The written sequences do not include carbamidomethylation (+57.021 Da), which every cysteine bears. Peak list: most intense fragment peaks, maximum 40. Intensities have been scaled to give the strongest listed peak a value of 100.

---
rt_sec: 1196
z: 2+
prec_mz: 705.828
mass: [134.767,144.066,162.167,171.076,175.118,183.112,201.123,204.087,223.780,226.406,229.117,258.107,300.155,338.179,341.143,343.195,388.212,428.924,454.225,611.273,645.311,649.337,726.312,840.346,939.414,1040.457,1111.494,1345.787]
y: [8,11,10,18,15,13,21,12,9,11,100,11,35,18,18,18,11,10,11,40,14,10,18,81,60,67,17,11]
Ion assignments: 175.118 is y1 | 338.179 is y2 | 611.273 is y5 | 726.312 is y6 | 840.346 is y7 | 939.414 is y8 | 1040.457 is y9 | 1111.494 is y10 | 229.117 is b2 | 300.155 is b3 | 454.225 is b5-H2O | 201.123 is a2 | 258.107 is int(DAA) | 343.195 is int(AATV)
Sequence: IDAATVNDSGEYR
Estimated confidence: very strong, 99%
Runners-up: none close
Mods: none | Chemical formula: C58H91N17O24 | Cleavages seen: 9 of 12 | Source protein: Low affinity immunoglobulin gamma Fc region receptor III-B (FCGR3B, O75015) | Residues: 76-88 | Organism: Homo sapiens | Measured neutral mass: 1409.641 Da | Stretches of unproven order: I1-D2, S9-E11

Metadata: The origin of the sample is Homo sapiens. Sample details: material: urine; clinical group: healthy; extract: protein fraction (ultrafiltration retentate, digested); fraction: fraction 3-5; method: LC-MS/MS, Q Exactive. The data were collected using HCD fragmentation.